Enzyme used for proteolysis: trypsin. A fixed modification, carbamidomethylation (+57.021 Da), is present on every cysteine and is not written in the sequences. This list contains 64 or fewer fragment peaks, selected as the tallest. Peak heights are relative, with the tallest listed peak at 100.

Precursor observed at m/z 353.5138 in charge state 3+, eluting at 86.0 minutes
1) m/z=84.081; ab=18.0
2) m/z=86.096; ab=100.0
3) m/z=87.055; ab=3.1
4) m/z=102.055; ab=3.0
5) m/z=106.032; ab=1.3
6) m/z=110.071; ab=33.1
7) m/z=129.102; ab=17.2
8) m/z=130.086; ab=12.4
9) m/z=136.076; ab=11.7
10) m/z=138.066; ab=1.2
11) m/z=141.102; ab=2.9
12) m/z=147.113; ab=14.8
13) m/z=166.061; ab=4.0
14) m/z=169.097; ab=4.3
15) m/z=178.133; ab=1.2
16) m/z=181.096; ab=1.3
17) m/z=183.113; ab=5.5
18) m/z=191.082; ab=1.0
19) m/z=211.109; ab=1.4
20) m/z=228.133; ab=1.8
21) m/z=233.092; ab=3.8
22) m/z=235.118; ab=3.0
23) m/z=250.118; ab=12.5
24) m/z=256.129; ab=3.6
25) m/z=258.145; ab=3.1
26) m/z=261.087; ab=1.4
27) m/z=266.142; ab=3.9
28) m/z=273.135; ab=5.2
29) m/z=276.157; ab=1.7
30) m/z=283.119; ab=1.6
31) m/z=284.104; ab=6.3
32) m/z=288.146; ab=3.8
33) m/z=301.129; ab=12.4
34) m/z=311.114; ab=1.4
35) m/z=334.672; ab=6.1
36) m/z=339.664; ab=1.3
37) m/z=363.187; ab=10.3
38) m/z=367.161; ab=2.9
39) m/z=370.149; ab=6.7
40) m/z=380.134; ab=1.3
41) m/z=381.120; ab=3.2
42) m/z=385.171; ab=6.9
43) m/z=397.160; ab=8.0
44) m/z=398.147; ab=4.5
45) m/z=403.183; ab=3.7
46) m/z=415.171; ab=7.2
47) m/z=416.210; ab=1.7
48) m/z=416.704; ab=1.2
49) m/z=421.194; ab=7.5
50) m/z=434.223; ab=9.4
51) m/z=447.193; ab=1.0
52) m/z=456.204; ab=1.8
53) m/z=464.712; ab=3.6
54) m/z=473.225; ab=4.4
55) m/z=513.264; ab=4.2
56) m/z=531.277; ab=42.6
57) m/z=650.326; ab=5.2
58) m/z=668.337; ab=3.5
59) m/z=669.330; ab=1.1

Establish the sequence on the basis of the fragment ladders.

The precursor at m/z 353.5138 with charge 3+ has a neutral mass of 1057.520 Da.

y ladder from the C-terminus, baseline water + proton = 19.018:
y1 147.113: +128.095 = K
y2 276.157: +129.044 = E
y3 363.187: +87.030 = S
y4 434.223: +71.036 = A
y5 531.277: +97.054 = P
y6 668.337: +137.060 = H
MH+ minus the last y ion: 390.19 = a gap, left open

What the steps support is [390.19 Da]HPASEK; they leave the rest open.

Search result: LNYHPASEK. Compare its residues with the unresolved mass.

LNY accounts for the 390.19 gap (calc. 390.190).
Peptide mass: 1057.519 Da (calculated).

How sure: high
Explained peaks: 84.081 imm(K-NH3); 86.096 imm(L/I); 87.055 imm(N); 102.055 imm(E); 110.071 imm(H); 129.102 y1-H2O+; 130.086 y1-NH3+; 136.076 imm(Y); 141.102 int(PA-CO); 147.113 y1+; 169.097 int(PA); 211.109 b2-NH3+; 228.133 b2+; 235.118 int(HP); 256.129 int(PAS); 258.145 y2-H2O+; 266.142 y5++; 273.135 int(YH-CO); 276.157 y2+; 301.129 int(YH); 334.672 y6++; 363.187 y3+; 385.171 int(PASE); 415.171 int(NYH); 434.223 y4+; 464.712 y8-NH3++; 473.225 y8++; 513.264 y5-H2O+; 531.277 y5+; 650.326 y6-H2O+; 668.337 y6+